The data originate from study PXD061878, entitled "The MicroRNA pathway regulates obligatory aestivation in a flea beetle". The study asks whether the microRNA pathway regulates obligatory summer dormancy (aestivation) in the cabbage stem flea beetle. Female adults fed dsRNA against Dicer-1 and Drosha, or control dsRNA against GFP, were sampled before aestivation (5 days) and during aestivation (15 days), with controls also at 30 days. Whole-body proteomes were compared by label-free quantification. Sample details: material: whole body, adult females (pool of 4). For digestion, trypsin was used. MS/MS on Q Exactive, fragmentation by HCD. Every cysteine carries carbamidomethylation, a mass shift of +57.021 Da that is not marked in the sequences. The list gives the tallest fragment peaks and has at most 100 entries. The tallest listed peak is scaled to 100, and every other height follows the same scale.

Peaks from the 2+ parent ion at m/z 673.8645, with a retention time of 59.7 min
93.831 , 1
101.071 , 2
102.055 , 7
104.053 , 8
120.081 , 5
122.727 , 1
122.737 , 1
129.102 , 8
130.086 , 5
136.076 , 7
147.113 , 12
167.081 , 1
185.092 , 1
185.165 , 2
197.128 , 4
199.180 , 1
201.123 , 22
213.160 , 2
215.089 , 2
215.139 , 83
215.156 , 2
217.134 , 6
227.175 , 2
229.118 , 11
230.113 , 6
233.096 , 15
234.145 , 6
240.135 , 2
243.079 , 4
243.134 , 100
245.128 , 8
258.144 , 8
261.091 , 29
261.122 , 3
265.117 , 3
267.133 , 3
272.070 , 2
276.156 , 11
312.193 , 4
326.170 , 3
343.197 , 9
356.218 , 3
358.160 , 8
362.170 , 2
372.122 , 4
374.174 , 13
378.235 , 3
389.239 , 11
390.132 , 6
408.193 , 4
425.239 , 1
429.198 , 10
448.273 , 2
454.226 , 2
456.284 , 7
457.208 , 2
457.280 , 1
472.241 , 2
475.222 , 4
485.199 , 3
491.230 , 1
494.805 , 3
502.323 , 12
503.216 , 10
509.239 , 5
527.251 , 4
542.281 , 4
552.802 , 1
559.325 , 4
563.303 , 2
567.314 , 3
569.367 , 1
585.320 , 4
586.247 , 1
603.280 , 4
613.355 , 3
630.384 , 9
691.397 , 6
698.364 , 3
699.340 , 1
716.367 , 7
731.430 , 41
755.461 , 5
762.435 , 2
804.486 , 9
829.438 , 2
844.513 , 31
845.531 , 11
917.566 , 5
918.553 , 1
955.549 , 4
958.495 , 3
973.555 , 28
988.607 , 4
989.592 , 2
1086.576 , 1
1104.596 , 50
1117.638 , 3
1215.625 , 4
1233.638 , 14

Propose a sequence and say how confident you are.
IEMEITQLIEK (high, 99%)

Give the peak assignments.
101.071 -> imm(Q) | 102.055 -> imm(E) | 104.053 -> imm(M) | 129.102 -> y(1)-18 | 130.086 -> y(1)-17 | 147.113 -> y(1) | 199.180 -> LI-28 internal | 215.139 -> a(2) | 227.175 -> LI internal | 230.113 -> TQ internal | 233.096 -> EM-28 internal | 243.079 -> EM-18 internal | 243.134 -> b(2) | 258.144 -> y(2)-18 | 261.091 -> EM internal | 276.156 -> y(2) | 343.197 -> ITQ internal | 356.218 -> LIE internal | 372.122 -> EME-18 internal | 374.174 -> b(3) | 389.239 -> y(3) | 390.132 -> EME internal | 456.284 -> ITQL internal | 472.241 -> EITQ internal | 475.222 -> a(4) | 502.323 -> y(4) | 503.216 -> b(4) | 552.802 -> y(9)^2+ | 613.355 -> y(5)-17 | 630.384 -> y(5) | 699.340 -> b(6)-18 | 731.430 -> y(6) | 844.513 -> y(7) | 955.549 -> y(8)-18 | 958.495 -> b(8) | 973.555 -> y(8) | 1086.576 -> y(9)-18 | 1104.596 -> y(9) | 1215.625 -> y(10)-18 | 1233.638 -> y(10)